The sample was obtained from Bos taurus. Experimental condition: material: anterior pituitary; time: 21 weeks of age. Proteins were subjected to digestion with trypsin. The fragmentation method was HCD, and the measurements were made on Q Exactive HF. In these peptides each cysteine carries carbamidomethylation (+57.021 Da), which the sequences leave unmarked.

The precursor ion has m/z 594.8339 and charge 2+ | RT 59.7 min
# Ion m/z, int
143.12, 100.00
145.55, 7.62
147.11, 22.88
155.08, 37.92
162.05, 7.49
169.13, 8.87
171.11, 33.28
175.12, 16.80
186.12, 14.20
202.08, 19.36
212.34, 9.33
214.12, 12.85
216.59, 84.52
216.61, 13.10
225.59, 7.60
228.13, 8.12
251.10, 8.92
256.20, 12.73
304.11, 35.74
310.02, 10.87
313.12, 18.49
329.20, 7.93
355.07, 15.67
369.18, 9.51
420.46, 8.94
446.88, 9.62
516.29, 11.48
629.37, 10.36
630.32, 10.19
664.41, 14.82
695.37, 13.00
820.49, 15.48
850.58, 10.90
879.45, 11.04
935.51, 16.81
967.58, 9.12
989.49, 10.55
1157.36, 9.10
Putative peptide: GPVDGVGLALYK
Reliability: very strong
Other possibilities: none close
Modifications: none; Elemental formula: C55H89N13O16; Theoretical neutral mass: 1187.6550 Da; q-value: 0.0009; From protein: Immunoglobulin superfamily member 1 (IGSF1, A0AAA9SNC4); Organism: Bos taurus; Observed mass: 1187.653 Da
Interpreted peaks:
147.11,y1
155.08,b2
369.18,b4
664.41,y6
695.37,b8
820.49,y8
935.51,y9